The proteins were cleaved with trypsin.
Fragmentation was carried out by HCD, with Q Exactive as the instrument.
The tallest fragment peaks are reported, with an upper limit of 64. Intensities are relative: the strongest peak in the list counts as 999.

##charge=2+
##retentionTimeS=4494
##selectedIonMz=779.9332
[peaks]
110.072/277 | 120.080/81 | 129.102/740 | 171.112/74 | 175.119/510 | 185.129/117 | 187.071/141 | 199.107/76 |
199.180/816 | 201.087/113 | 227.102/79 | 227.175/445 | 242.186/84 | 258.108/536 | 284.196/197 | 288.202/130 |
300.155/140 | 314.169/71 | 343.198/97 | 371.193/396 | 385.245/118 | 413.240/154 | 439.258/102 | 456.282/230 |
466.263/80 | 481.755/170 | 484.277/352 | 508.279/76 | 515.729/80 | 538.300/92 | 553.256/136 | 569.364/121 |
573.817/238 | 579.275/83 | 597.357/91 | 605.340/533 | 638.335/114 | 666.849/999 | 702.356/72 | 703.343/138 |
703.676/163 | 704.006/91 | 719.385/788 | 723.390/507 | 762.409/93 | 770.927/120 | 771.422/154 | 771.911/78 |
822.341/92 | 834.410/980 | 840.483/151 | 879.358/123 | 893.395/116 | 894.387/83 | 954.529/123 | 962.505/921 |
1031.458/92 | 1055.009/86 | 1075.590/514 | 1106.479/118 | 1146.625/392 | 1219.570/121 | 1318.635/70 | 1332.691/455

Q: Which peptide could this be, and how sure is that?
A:
- LLGEALKDNPGYLR (confidence 0.99)

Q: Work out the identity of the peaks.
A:
666.849  y12++
834.410  y7
962.505  y8
199.180  a2
719.385  y6
258.108  internal GEA
605.340  y5
1075.590  y9
175.119  y1
723.390  y13++
1332.691  y12
227.175  b2
371.193  internal LGEA
1146.625  y10
484.277  b5
573.817  y10++
456.282  a5
284.196  b3
481.755  y8++
771.422  precursor-NH3++
413.240  b4
840.483  b8
187.071  internal GE
300.155  internal LGE
288.202  y2
954.529  b9
569.364  a6
770.927  precursor-H2O++
385.245  a4
185.129  internal AL
638.335  y11++
201.087  internal EA
538.300  y9++
597.357  b6
242.186  internal LK
466.263  b5-H2O
171.112  internal LG
702.356  y6-NH3
314.169  internal EAL